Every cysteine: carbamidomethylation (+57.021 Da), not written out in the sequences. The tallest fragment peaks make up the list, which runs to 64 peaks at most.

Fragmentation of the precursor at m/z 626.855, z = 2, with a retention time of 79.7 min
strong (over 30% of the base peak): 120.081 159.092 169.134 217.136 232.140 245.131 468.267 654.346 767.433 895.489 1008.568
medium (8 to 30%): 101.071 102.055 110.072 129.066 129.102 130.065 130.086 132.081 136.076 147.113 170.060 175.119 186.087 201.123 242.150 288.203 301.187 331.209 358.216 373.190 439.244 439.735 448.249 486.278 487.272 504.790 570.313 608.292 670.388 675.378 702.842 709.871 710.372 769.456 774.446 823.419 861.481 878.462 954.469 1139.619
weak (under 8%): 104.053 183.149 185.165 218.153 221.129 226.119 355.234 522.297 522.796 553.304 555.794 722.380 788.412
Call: IMLQLWHVGR, probability 0.99
Elemental formula: C58H93N17O12S; Explained intensity: 61%; Protein: Alkene reductase (F7D13_08150, A0ABX6EJG4); Position in protein: 95-104; Neutral mass: 1251.695 Da
Fragment ions: {"y1": 175.119, "y2": 232.140, "y3": 331.209, "y4": 468.267, "y5": 654.346, "y6": 767.433, "y7": 895.489, "y7 2+": 448.249, "y8": 1008.568, "y8 2+": 504.790, "y9": 1139.619, "y9 2+": 570.313, "b2": 245.131, "b3": 358.216, "b4": 486.278, "y7-NH3": 878.462, "y7-NH3 2+": 439.735, "a2": 217.136, "internal LQ": 242.150, "internal LQL": 355.234, "internal MLQ": 373.190, "Q immonium": 101.071, "M immonium": 104.053, "H immonium": 110.072, "W immonium": 159.092}

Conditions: Derived from Methylocystis hydrogenophila. Sample details: strain: SC2; material: cells. The proteins underwent trypsin digestion. The mass spectrometer used for acquisition was Q Exactive.